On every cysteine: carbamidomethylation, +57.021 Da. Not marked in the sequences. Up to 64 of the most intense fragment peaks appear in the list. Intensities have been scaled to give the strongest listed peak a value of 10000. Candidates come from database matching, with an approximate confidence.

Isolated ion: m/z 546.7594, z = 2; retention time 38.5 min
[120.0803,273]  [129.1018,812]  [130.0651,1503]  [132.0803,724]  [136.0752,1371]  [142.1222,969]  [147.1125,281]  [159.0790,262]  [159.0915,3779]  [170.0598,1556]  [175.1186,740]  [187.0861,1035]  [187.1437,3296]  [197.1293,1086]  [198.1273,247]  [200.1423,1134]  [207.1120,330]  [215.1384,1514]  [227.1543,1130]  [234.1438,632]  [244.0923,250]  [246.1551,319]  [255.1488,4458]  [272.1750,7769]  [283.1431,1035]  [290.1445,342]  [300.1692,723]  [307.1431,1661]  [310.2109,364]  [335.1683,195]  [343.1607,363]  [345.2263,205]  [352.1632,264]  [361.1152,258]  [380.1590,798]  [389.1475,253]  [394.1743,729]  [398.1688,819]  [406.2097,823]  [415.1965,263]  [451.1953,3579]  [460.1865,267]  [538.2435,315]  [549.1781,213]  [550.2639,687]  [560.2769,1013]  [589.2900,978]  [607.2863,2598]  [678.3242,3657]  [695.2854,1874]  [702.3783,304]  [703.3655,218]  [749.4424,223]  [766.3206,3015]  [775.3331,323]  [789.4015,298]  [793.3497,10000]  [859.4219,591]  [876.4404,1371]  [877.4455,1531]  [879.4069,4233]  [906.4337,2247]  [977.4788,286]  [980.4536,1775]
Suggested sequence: WIDAGVGCSK
Confidence: very high, 99%
Close rivals: none close
PTMs: only the fixed ones
Calculated mass: 1091.5070 Da
Mass error: -2.5 ppm
Bonds covered: 9 of 9
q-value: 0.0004
Observed mass: 1091.504 Da
Assigned peaks: [(129.1018, "y(1)-H2O"), (147.1125, "y(1)"), (159.0915, "Imm-W"), (234.1438, "y(2)"), (244.0923, "internal DAG"), (272.1750, "a(2)"), (300.1692, "b(2)"), (343.1607, "internal DAGV"), (394.1743, "y(3)"), (415.1965, "b(3)"), (451.1953, "y(4)"), (538.2435, "p-NH3++"), (550.2639, "y(5)"), (607.2863, "y(6)"), (678.3242, "y(7)"), (775.3331, "y(8)-H2O"), (793.3497, "y(8)"), (906.4337, "y(9)")]
Likely interfering peptide: ITLACEVCK (2+, m/z 547.27): b(2) 215.1384, y(2) 307.1431, y(3) 406.2097, y(5) 695.2854, y(6) 766.3206, y(7) 879.4069, y(8) 980.4536

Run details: The digestion used trypsin. The instrument was Q Exactive, and the fragmentation method was HCD.